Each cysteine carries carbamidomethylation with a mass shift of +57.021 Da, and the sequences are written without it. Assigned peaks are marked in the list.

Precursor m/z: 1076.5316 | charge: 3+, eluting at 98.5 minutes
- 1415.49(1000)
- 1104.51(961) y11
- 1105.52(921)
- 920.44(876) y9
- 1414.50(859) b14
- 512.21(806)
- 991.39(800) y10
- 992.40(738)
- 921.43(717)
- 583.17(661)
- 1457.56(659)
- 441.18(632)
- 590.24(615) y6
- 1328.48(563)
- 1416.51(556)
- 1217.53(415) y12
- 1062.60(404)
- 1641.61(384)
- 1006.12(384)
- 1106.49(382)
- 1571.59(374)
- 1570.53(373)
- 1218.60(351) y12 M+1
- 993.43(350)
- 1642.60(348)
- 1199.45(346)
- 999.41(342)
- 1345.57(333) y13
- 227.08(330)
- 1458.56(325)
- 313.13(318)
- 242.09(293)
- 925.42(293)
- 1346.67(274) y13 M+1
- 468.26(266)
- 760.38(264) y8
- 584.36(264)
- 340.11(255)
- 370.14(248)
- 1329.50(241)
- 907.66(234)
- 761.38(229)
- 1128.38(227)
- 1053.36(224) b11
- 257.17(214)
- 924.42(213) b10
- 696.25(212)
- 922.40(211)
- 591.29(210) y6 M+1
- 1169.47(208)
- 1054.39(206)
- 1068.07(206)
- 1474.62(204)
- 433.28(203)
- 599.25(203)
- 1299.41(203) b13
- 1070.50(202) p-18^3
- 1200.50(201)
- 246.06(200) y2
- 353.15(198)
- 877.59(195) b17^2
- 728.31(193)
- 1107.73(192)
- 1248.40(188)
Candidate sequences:
1) LPTPGSSGNIEDMDPELQQLLACGLGTSVAR selected as M+1 (low)
2) LPTPGSSGNIEDMDPELQQ[+0.9840]LLACGLGTSVAR (very low)
3) LPTPGSSGNIEDMDPELQ[+0.9840]QLLACGLGTSVAR (very low)
Neutral mass: 3226.573 Da (M+1 peak)

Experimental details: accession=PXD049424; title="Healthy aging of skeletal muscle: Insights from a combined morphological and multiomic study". Species sampled: Homo sapiens. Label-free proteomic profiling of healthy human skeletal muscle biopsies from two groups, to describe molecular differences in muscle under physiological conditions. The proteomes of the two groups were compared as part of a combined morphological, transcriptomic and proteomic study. Sample conditions: material: skeletal muscle biopsy; clinical group: healthy (no neuromuscular disorder); extract: whole tissue protein lysate, tryptic digest. The proteins underwent trypsin digestion. Fragmentation was carried out by HCD, with Orbitrap Fusion Lumos as the instrument. Fragment masses are of low resolution, good to about 0.5 m/z.